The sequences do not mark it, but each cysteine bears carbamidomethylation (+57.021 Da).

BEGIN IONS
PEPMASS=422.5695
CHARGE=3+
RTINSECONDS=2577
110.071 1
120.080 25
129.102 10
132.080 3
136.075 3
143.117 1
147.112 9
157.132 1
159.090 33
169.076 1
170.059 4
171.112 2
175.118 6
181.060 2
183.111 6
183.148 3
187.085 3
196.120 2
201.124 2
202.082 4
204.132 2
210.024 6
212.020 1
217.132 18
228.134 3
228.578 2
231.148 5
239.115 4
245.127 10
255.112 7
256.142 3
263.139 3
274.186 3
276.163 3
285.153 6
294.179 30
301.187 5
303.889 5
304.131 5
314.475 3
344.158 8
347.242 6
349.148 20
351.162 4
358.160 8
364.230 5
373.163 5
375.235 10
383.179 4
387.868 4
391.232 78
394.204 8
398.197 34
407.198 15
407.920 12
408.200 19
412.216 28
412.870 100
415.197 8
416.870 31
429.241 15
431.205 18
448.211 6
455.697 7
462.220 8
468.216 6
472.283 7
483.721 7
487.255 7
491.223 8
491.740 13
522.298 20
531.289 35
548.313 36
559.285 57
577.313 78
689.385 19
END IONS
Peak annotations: 147.112: y1 +K, 294.179: y2 +F, 391.232: y3 +P, 196.120: y3²⁺, 577.313: y4 +W, 429.241: b4, 689.385: b6 +FL, 129.102: y1-H2O, 412.216: b4-NH3, 559.285: b5-NH3, 349.148: SNF internal, 431.205: WPF internal, 120.080: F immonium, 159.090: W immonium
Best match: KVSNFLWPFK (0.95)
Molecular formula: C64H92N14O13
Theoretical neutral mass: 1264.6968 Da
Explained intensity: 42%
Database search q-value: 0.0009
Source protein: 60S ribosomal protein L7 (PPAR00522_LOCUS6996, A0A7S0YHE6)
Neutral mass: 1264.687 Da
Residues the ladder does not order: K1-N4, F5-L6

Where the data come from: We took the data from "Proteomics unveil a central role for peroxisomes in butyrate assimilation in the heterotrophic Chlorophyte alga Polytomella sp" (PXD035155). Source species: Polytomella sp. SAG 198.80. The sample: strain: SAG 198.80; material: cells; medium: HAP medium with acetate (1 gC/L); time: exponential growth phase. Digestion: trypsin. Instrument of acquisition: Q Exactive HF.